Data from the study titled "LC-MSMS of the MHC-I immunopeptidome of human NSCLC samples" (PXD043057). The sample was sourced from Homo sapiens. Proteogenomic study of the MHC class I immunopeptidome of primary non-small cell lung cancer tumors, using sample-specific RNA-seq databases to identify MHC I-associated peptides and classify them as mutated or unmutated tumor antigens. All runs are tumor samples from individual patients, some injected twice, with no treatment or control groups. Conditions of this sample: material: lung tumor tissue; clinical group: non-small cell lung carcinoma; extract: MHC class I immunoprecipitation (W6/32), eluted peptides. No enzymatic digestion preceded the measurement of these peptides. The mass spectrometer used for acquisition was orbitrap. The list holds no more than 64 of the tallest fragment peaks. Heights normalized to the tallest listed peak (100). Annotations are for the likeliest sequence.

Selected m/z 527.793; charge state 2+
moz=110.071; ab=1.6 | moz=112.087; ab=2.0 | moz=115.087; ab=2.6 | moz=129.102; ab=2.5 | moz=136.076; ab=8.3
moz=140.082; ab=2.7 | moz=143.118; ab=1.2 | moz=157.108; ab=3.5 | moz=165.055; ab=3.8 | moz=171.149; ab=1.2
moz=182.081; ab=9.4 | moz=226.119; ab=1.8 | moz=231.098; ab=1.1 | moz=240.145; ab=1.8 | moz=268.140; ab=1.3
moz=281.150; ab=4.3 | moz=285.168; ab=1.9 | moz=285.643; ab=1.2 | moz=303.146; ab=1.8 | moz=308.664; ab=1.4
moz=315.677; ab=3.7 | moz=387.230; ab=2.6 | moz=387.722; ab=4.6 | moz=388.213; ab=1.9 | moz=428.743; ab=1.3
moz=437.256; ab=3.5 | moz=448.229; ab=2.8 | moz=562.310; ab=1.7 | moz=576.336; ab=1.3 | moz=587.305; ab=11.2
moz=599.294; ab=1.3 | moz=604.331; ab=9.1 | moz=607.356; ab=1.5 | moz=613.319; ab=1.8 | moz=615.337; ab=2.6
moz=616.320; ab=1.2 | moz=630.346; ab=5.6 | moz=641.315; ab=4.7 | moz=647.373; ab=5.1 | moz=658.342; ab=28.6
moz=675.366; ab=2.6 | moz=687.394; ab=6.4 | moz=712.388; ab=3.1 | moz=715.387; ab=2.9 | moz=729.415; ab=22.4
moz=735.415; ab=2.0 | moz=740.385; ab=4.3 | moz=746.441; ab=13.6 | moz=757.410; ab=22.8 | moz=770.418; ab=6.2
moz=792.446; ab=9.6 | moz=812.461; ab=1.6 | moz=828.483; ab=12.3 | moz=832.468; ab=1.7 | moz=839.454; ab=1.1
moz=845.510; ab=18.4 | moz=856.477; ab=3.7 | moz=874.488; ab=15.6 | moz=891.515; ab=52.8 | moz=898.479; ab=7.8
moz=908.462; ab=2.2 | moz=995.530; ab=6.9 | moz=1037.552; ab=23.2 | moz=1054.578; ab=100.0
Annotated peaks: R-NH3 immonium (112.087); Y immonium (136.076); y1 (182.081); b2-NH3 (268.140); y2 (281.150); b2 (285.168); b6^2+ (387.722); b7-NH3^2+ (428.743); b7^2+ (437.256); b3 (448.229); a4 (576.336); b4-NH3 (587.305); b4 (604.331); y5 (607.356); a5 (647.373); b5-NH3 (658.342); b5 (675.366); b6-NH3 (757.410); y6 (770.418); b7-NH3 (856.477); y7 (898.479); parent (1054.578)
Candidate peptides:
* RQYRAVVY, 0.99
Elemental formula: C48H75N15O12
Backbone bonds with an ion: 7 of 7
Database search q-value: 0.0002
Protein: Guanine nucleotide-binding protein G(i) subunit alpha-2 (GNAI2, P04899)
Protein positions: 67-74
Organism: Homo sapiens
Precursor neutral mass: 1053.571 Da
Order not fixed by the main ion series: none